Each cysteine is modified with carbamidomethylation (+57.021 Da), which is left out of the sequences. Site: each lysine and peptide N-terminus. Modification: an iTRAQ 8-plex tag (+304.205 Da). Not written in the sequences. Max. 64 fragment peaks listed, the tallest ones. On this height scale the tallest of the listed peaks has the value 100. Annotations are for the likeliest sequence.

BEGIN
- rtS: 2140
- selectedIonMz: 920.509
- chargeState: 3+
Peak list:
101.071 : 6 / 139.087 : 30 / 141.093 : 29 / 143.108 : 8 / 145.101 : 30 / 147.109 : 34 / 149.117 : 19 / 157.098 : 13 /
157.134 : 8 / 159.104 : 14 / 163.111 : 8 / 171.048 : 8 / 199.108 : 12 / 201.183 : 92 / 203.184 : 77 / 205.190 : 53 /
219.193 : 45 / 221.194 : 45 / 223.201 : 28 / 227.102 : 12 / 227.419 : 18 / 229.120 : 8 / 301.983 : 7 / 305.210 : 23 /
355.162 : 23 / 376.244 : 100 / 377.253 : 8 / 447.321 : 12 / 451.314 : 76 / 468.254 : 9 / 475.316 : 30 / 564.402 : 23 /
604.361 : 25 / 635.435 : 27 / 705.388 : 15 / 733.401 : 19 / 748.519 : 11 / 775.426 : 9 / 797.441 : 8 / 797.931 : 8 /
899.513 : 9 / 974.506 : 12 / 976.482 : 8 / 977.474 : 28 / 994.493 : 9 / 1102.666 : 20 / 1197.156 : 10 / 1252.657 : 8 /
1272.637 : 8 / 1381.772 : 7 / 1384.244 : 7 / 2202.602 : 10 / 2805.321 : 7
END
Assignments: imm(Q) (101.071), whole tag (305.210), int PEQ (355.162), b1 (376.244), a2 (447.321), y1 (451.314), b2 (475.316), y2 (564.402), b3 (604.361), y3 (635.435), b7^2 (705.388), b4 (733.401), y4 (748.519), b6 (977.474), y7 (1102.666)
Candidate peptides:
  AVEEEDKM(ox)TPEQLAIK, 0.99
Elemental formula: C99[13C]21H203N28[15N]3O39S | Monoisotopic mass: 2758.5191 Da | Species: Capra hircus | Observed mass: 2758.505 Da | Order not fixed by the main ion series: E5-D6, M8-T9, P10-Q12

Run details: The sample material stems from Capra hircus. Sample conditions: strain: Anhui white goat; material: ovary; itraq mix: prepubertal and pubertal ovaries. The peptides result from digestion with trypsin. The instrument in this experiment was Q Exactive HF.